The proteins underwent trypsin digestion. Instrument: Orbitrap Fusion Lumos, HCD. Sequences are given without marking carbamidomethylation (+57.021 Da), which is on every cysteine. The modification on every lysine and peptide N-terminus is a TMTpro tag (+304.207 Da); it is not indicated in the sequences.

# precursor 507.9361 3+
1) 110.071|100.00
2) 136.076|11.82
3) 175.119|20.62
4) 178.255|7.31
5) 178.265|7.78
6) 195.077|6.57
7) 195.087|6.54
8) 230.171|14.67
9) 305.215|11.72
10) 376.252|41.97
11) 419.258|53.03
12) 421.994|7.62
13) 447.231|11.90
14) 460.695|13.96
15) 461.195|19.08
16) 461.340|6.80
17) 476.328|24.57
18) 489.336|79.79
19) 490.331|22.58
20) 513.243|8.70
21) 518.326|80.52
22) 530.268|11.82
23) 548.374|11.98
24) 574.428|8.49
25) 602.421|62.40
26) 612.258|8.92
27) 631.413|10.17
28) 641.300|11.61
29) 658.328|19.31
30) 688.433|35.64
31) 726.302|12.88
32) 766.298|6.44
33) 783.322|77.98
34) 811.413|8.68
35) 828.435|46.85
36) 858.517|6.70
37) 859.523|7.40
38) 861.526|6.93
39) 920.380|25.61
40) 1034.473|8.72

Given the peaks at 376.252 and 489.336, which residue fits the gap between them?
The gap is 113.084, which matches leucine or isoleucine (L/I), residue mass 113.084.

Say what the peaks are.
175.12 -> y1 | 612.26 -> y4 | 726.30 -> y5 | 783.32 -> y6 | 920.38 -> y7 | 460.70 -> y7(2+) | 376.25 -> b1 | 489.34 -> b2 | 602.42 -> b3 | 766.30 -> y6-NH3 | 461.34 -> a2 | 574.43 -> a3 | 195.09 -> internal HG | 110.07 -> imm. H | 136.08 -> imm. Y | 305.22 -> tag ion

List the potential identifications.
ALLHGNCYNR
Estimated probability: 0.99
Runners-up: none in contention